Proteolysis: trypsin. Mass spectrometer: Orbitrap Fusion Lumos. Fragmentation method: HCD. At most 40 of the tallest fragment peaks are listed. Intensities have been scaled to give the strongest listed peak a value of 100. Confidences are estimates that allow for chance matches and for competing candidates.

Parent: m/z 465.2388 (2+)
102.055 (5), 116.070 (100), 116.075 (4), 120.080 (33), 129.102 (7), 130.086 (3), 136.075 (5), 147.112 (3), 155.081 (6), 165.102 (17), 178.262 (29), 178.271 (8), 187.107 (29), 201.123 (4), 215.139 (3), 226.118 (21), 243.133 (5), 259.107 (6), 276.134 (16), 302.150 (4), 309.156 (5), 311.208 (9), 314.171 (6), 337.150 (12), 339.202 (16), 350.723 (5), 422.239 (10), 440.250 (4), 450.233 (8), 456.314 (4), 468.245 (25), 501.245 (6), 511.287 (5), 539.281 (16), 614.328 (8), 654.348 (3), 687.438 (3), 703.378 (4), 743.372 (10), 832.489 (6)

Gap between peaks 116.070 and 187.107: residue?
Here the gap is 71.037, a match for alanine (A) with its residue mass of 71.037.

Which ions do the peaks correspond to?
116.070,y1 +P
187.107,y2 +A
654.348,y7
276.134,b2 +FQ
501.245,b5 +PGA
614.328,b6 +L
743.372,b7 +E
539.281,y6-H2O
259.107,b2-NH3
155.081,PG internal
215.139,LE-CO internal
226.118,QP internal
243.133,LE internal
314.171,ALE internal
339.202,PGAL internal
468.245,PGALE internal
102.055,E immonium
120.080,F immonium

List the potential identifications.
  FQPGALEAP (99%)

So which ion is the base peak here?
The annotation at m/z 116.070 is y1, which stands for the last residue (P), charge 1+.

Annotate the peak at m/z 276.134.
Ion: b2. m/z: 276.134. Corresponds to the first 2 residues (FQ), charge 1+.

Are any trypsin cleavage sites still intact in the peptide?
None present.